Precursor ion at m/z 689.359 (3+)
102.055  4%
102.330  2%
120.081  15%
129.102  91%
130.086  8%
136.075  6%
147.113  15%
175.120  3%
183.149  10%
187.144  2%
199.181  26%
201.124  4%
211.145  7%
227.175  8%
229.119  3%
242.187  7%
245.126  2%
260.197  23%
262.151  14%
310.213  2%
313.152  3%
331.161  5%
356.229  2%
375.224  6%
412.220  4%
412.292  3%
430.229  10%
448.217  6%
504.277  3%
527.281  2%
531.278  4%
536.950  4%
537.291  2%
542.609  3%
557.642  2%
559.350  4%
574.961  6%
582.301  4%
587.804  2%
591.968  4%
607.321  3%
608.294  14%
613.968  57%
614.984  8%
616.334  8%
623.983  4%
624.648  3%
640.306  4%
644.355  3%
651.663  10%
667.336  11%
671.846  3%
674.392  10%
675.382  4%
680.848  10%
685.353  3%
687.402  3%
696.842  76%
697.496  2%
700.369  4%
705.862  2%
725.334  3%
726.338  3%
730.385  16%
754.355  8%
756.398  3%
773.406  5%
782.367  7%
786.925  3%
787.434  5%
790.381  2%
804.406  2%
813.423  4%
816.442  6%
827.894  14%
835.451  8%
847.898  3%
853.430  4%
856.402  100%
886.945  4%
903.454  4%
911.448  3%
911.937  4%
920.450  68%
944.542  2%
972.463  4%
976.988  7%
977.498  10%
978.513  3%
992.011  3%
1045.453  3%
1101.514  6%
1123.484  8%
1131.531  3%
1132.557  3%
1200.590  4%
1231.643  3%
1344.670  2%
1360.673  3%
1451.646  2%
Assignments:
m/z 175.120: y1 +R
m/z 262.151: y2 +S
m/z 504.277: y4 +LE
m/z 667.336: y5 +Y
m/z 782.367: y6 +D
m/z 1123.484: y9 +PED
m/z 640.306: y10++ +R
m/z 696.842: y11++ +I
m/z 754.355: y12++ +D
m/z 827.894: y13++ +F
m/z 856.402: y14++ +G
m/z 920.450: y15++ +K
m/z 613.968: y15+++
m/z 976.988: y16++ +L
m/z 651.663: y16+++
m/z 227.175: b2 +LL
m/z 412.292: b4 +KG
m/z 674.392: b6 +FD
m/z 700.369: b12++
m/z 245.126: y2-NH3
m/z 847.898: y14-NH3++
m/z 911.448: y15-H2O++
m/z 911.937: y15-NH3++
m/z 199.181: a2
m/z 201.124: int. DI-CO
m/z 229.119: int. DI
m/z 242.187: int. LK
m/z 448.217: int. KGFD
m/z 102.055: imm. E
m/z 120.081: imm. F
m/z 136.075: imm. Y
m/z 977.498: y16++ isotope
Putative peptide: LLKGFDIRPEDDYLESR [0.99]
PTMs: none; Calculated mass: 2065.0480 Da; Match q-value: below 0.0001; Precursor neutral mass: 2065.055 Da; Residues the ladder does not order: P9-D11, L14-E15

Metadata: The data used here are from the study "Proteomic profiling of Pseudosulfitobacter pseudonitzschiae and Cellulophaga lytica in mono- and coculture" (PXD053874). The study covers Cellulophaga lytica and Pseudosulfitobacter pseudonitzschiae. The sample: material: cells from agar colonies; medium: RMAR agar (1.2% agar). Digestion of the proteins employed trypsin. Precursors were fragmented using HCD; instrument: Orbitrap Exploris 480.